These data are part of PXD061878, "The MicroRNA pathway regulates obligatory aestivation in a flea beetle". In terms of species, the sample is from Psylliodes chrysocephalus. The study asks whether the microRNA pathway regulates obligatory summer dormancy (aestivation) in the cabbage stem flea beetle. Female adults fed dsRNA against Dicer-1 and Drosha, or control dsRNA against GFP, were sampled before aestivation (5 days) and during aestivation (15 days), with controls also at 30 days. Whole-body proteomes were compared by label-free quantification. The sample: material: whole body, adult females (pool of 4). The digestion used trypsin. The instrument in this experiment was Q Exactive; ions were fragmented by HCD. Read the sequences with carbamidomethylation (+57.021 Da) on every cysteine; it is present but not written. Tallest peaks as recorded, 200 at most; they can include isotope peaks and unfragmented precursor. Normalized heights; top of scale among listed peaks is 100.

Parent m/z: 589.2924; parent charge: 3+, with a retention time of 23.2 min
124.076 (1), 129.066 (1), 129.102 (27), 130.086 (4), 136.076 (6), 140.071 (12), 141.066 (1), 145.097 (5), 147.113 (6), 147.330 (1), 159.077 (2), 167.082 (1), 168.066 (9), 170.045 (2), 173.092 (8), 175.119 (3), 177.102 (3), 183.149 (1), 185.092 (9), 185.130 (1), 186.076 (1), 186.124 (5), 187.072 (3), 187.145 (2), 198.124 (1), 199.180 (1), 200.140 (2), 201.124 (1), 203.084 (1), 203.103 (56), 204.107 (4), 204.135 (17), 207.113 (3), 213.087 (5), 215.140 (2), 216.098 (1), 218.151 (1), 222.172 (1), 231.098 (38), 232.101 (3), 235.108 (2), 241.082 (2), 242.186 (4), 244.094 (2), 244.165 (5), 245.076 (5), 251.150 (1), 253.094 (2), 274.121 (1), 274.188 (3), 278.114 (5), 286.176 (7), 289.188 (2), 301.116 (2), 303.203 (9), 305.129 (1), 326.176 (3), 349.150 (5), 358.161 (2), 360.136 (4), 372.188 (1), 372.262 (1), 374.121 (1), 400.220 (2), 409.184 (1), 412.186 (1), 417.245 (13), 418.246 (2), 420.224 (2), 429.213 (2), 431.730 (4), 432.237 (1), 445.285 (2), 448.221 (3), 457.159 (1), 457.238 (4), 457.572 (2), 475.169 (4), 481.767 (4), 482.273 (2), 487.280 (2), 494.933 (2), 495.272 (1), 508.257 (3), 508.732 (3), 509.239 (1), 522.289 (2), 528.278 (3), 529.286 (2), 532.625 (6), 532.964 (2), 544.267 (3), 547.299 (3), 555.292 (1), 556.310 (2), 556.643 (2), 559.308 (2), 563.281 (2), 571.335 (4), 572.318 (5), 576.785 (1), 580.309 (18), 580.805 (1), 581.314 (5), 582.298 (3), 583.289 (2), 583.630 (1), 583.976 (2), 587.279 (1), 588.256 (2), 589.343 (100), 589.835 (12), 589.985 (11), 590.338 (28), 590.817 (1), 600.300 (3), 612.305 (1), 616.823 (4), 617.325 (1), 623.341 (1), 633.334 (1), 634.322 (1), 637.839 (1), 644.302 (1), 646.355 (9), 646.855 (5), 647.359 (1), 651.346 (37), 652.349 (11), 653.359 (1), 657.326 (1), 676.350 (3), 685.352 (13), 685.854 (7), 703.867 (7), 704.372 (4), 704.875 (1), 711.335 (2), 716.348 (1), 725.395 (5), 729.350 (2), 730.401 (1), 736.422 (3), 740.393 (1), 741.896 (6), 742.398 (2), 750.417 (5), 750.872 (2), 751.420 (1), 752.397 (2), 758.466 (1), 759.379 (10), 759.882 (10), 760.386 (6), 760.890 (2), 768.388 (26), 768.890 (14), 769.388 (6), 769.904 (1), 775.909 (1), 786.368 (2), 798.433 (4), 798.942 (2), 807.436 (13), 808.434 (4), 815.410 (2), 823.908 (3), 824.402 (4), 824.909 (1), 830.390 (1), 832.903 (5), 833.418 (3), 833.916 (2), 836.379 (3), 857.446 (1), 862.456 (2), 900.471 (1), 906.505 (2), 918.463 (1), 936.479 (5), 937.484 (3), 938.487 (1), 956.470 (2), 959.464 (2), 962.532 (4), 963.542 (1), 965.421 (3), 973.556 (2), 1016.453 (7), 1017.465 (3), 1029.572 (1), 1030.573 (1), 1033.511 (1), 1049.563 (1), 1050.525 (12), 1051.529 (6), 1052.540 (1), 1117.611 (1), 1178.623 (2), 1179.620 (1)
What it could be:
1. TEEDLKNEGVAYNVGK (confidence 99%)
Cleavages seen: 15 of 15
Neutral mass: 1764.855 Da
Order not shown by the fragments: none
Marked peaks: 129.102 y1-H2O, 130.086 y1-NH3, 136.076 Y immonium, 147.113 y1, 159.077 int EG-CO, 186.124 y2-H2O, 187.072 int EG, 203.103 a2, 204.107 a2 13C, 204.135 y2, 207.113 int AY-CO, 213.087 b2-H2O, 216.098 int NE-CO, 231.098 b2, 232.101 b2 13C, 235.108 int AY, 242.186 int LK, 244.094 int NE, 245.076 int ED, 278.114 int YN, 286.176 y3-NH3, 301.116 int NEG, 303.203 y3, 326.176 y6 2+, 349.150 int AYN, 358.161 int EDL, 360.136 b3, 372.188 int KNE, 374.121 int EED, 400.220 y4-NH3, 417.245 y4, 418.246 y4 13C, 429.213 int KNEG, 448.221 int VAYN, 457.159 b4-H2O, 475.169 b4, 508.732 b9 2+, 563.281 y5-NH3, 580.309 y5, 581.314 y5 13C, 583.289 p-H2O 3+, 634.322 y6-NH3, 637.839 y12-NH3 2+, 646.355 y12 2+, 646.855 y12 2+ 13C, 647.359 y12 2+ 13C2, 651.346 y6, 652.349 y6 13C, 703.867 y13 2+, 704.372 y13 2+ 13C, 704.875 y13 2+ 13C2, 716.348 b6, 750.417 y7, 751.420 y7 13C, 759.379 y14-H2O 2+, 759.882 y14-NH3 2+, 760.386 y14-NH3 2+ 13C, 760.890 y14-NH3 2+ 13C2, 768.388 y14 2+, 768.890 y14 2+ 13C, 769.388 y14 2+ 13C2, 807.436 y8, 808.434 y8 13C, 823.908 y15-H2O 2+, 824.402 y15-NH3 2+, 824.909 y15-NH3 2+ 13C, 830.390 b7, 832.903 y15 2+, 918.463 y9-H2O, 936.479 y9, 937.484 y9 13C, 938.487 y9 13C2, 1016.453 b9, 1050.525 y10, 1051.529 y10 13C, 1052.540 y10 13C2, 1178.623 y11, 1179.620 y11 13C
Apparently also in the isolation window: TALIHDGVVHGLHEAAK [z=3] - 173.092 b2, 218.151 y2, 289.188 y3, 555.292 y5, 725.395 y7, 862.456 y8, 906.505 b9, 1117.611 y11